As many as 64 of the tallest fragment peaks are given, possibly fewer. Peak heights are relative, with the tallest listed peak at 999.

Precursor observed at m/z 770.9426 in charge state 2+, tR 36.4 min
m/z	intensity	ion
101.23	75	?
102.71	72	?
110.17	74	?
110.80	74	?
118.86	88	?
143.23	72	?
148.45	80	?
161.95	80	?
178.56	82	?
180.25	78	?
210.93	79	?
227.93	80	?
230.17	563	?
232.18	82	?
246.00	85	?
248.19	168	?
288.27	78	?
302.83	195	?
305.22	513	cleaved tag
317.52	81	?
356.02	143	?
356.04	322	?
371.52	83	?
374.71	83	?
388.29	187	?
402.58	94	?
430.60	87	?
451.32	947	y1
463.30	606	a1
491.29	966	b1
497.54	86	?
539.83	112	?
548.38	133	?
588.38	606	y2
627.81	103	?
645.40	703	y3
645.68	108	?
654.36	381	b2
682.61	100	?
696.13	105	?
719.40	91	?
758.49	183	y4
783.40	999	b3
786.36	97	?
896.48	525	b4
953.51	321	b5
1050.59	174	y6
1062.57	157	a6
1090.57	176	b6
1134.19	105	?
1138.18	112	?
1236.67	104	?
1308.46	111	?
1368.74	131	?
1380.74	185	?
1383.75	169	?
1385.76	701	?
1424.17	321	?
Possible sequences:
1) (+304.21)-WYELGHK(+304.21), high, 99%
PTMs: a TMTpro tag on the N-terminus and a TMTpro tag on K7
Elemental formula: C61[13C]14H111N13[15N]4O17
Error: +0.7 ppm
Intensity explained: 54%
From protein: Aspartyl/asparaginyl beta-hydroxylase (Asph, Q8BSY0)
Residues: 529-535

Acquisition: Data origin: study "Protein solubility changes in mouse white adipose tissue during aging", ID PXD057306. In terms of species, the sample is from Mus musculus. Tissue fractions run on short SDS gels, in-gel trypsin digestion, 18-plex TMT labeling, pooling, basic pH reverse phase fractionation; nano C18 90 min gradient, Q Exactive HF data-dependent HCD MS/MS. Sample details: run type: fraction series; material: white adipose tissue; fraction: basic pH reverse phase fraction 40. Digestion enzyme: trypsin. Spectra were acquired by HCD fragmentation; the instrument was Q Exactive HF.